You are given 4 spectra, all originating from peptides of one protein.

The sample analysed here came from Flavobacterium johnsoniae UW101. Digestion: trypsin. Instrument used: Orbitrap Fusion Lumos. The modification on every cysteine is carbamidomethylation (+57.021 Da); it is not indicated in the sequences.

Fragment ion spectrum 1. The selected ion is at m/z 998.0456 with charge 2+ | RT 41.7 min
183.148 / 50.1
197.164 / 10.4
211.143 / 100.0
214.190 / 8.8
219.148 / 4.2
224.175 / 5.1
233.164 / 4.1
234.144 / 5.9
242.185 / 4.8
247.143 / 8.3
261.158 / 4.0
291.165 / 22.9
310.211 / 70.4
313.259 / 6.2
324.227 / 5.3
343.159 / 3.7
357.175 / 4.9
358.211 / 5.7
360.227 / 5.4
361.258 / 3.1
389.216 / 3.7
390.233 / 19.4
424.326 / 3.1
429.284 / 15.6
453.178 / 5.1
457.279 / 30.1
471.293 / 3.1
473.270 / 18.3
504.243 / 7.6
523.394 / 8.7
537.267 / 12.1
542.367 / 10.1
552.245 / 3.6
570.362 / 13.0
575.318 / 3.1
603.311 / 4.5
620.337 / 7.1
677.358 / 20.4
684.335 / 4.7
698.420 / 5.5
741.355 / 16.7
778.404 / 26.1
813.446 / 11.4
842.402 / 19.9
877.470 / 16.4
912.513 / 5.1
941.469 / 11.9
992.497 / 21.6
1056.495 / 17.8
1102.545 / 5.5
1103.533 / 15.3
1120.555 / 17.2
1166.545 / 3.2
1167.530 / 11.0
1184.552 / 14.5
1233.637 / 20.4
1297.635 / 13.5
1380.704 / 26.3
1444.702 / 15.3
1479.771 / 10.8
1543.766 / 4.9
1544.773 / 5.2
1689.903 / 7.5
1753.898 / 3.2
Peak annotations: {"234.144": "y2 +SK", "291.165": "y3 +G", "390.233": "y4 +V", "537.267": "y5 +M[+15.9949]", "684.335": "y6 +F", "741.355": "y7 +G", "842.402": "y8 +T", "941.469": "y9 +V", "1056.495": "y10 +D", "1184.552": "y11 +Q", "1297.635": "y12 +L", "1444.702": "y13 +F", "1543.766": "y14 +V", "1753.898": "y16 +PL", "242.185": "b2 +KI", "473.270": "y5-64", "620.337": "y6-64", "677.358": "y7-64", "778.404": "y8-64", "877.470": "y9-64", "992.497": "y10-64", "1120.555": "y11-64", "1166.545": "y11-18", "1167.530": "y11-17", "1233.637": "y12-64", "1380.704": "y13-64", "1479.771": "y14-64", "1689.903": "y16-64", "224.175": "b2-18", "214.190": "a2", "310.211": "int PLV", "324.227": "int IPL", "343.159": "int QDV", "357.175": "int LQD", "360.227": "int LVF", "389.216": "int FLQ", "453.178": "int TGFM[+15.9949]", "457.279": "int PLVF", "504.243": "int FLQD", "570.362": "int PLVFL", "698.420": "int PLVFLQ", "1544.773": "y14 isotope"}
ID: KIPLVFLQDVTGFM[+15.9949]VGSK 0.99

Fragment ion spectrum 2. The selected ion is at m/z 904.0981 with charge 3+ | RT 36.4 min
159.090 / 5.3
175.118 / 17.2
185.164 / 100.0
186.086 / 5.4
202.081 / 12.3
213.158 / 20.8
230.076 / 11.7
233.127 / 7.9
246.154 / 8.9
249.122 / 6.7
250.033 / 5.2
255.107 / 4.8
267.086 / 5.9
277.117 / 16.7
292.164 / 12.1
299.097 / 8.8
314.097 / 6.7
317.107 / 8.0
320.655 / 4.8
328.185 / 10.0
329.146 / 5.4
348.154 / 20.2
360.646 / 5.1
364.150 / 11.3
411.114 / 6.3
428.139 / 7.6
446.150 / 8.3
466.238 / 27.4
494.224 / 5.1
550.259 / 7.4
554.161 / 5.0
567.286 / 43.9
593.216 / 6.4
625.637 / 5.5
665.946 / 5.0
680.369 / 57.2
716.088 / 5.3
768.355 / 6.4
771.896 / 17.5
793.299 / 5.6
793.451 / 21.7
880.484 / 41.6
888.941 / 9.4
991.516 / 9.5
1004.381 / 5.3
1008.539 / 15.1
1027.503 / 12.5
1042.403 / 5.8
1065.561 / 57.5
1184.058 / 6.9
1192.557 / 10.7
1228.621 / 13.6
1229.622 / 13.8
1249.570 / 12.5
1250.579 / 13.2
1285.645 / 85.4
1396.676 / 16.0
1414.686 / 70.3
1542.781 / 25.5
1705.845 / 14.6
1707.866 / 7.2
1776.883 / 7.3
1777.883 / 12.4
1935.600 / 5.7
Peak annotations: {"175.118": "y1 +R", "246.154": "y2 +A", "466.238": "y4 +GY", "567.286": "y5 +T", "680.369": "y6 +I", "793.451": "y7 +L", "880.484": "y8 +S", "1008.539": "y9 +Q", "1065.561": "y10 +G", "1228.621": "y11 +Y", "1285.645": "y12 +G", "1414.686": "y13 +E", "1542.781": "y14 +K", "771.896": "y14^2", "1705.845": "y15 +Y", "1776.883": "y16 +A", "888.941": "y16^2", "1249.570": "y22^2", "213.158": "b2 +LV", "328.185": "b3 +D", "550.259": "y5-17", "991.516": "y9-17", "1396.676": "y13-18", "185.164": "a2", "186.086": "int GQ", "202.081": "int NS", "230.076": "int DN", "249.122": "int EF-28", "277.117": "int EF", "292.164": "int YK", "299.097": "int DNS-18", "317.107": "int DNS", "329.146": "int VDN", "348.154": "int FEA", "364.150": "int SEF", "446.150": "int DNSE", "1229.622": "y11 isotope", "1777.883": "y16 isotope"}
ID: LVDNSEFEAYKEGYGQSLITGYAR 0.99

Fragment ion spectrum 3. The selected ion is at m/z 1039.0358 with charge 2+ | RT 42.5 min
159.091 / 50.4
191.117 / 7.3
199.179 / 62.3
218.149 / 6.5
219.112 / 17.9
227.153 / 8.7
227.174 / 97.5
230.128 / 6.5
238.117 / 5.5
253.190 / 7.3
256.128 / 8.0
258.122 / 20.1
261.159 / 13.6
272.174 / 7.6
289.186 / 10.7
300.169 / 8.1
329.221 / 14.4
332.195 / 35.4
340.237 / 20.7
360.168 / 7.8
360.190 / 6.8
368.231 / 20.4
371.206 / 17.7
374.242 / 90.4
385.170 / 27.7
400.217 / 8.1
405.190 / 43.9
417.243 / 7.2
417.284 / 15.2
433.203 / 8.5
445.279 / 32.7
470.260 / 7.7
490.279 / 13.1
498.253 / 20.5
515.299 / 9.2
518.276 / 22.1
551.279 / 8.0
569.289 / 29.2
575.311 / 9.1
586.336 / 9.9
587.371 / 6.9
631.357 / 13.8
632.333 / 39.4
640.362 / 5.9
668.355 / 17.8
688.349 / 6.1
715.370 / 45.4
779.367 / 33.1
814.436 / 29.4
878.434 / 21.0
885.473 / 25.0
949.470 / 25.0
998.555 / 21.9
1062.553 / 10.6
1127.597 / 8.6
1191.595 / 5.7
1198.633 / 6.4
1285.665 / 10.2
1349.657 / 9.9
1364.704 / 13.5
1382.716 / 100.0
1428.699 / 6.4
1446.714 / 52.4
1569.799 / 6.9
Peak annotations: {"218.149": "y2 +AK", "289.186": "y3 +A", "417.243": "y4 +Q", "575.311": "y6 +GT", "632.333": "y7 +G", "779.367": "y8 +M[+15.9949]", "878.434": "y9 +V", "949.470": "y10 +A", "1062.553": "y11 +L", "1191.595": "y12 +E", "1349.657": "y14 +SA", "1446.714": "y15 +P", "227.174": "b2 +LI", "374.242": "b3 +F", "445.279": "b4 +A", "631.357": "b5 +W", "400.217": "y4-17", "715.370": "y8-64", "814.436": "y9-64", "885.473": "y10-64", "998.555": "y11-64", "1127.597": "y12-64", "1198.633": "y13-64", "1285.665": "y14-64", "1382.716": "y15-64", "1428.699": "y15-18", "199.179": "a2", "417.284": "a4", "191.117": "int FA-28", "219.112": "int FA", "230.128": "int AW-28", "238.117": "int PSA-18", "256.128": "int PSA", "258.122": "int AW", "261.159": "int IF", "332.195": "int IFA", "385.170": "int PSAE", "405.190": "int FAW", "498.253": "int PSAEL", "518.276": "int IFAW", "569.289": "int PSAELA", "159.091": "W immonium"}
ID: LIFAWPSAELAVM[+15.9949]GGTQAAK 0.99

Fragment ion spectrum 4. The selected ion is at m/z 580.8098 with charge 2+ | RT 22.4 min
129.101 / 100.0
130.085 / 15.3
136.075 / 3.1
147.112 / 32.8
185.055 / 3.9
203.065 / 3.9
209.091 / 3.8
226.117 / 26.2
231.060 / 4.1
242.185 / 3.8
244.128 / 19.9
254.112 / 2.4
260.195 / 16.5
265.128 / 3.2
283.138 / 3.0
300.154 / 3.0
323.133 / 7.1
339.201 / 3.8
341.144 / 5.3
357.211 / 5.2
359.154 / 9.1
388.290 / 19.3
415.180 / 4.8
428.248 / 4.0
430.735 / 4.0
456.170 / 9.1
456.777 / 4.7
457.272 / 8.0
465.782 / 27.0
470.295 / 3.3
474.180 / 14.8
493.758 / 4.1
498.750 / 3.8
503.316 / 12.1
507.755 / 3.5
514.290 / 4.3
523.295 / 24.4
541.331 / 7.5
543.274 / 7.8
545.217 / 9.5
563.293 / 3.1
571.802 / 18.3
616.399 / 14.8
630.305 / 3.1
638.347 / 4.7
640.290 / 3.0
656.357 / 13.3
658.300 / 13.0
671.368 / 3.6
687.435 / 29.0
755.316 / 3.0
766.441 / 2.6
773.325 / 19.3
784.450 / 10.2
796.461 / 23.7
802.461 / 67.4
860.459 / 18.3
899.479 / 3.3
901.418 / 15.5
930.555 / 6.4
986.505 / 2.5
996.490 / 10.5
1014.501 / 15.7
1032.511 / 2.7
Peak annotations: {"147.112": "y1 +K", "260.195": "y2 +I", "388.290": "y3 +K", "503.316": "y4 +D", "616.399": "y5 +L", "687.435": "y6 +A", "802.461": "y7 +D", "930.555": "y8 +K", "465.782": "y8^2", "523.295": "y9^2 +D", "231.060": "b2 +DD", "359.154": "b3 +K", "474.180": "b4 +D", "545.217": "b5 +A", "658.300": "b6 +L", "773.325": "b7 +D", "901.418": "b8 +K", "1014.501": "b9 +I", "507.755": "b9^2", "129.101": "y1-18", "130.085": "y1-17", "242.185": "y2-18", "784.450": "y7-18", "456.777": "y8-18^2", "457.272": "y8-17^2", "514.290": "y9-18^2", "341.144": "b3-18", "456.170": "b4-18", "640.290": "b6-18", "755.316": "b7-18", "996.490": "b9-18", "498.750": "b9-18^2", "203.065": "a2", "630.305": "a6", "986.505": "a9", "571.802": "p-18^2", "244.128": "int DK", "300.154": "int DAL", "357.211": "int LDK", "415.180": "int DALD", "428.248": "int KDAL", "470.295": "int LDKI"}
ID: DDKDALDKIK 0.99

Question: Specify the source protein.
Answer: Propionyl-CoA carboxylase (Fjoh_2546, A5FGV0).

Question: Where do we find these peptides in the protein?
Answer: DDKDALDKIK (243-252), LVDNSEFEAYKEGYGQSLITGYAR (302-325), KIPLVFLQDVTGFMVGSK (373-390), LIFAWPSAELAVMGGTQAAK (439-458).

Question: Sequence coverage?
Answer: They account for 72 of the protein's 542 residues (13%).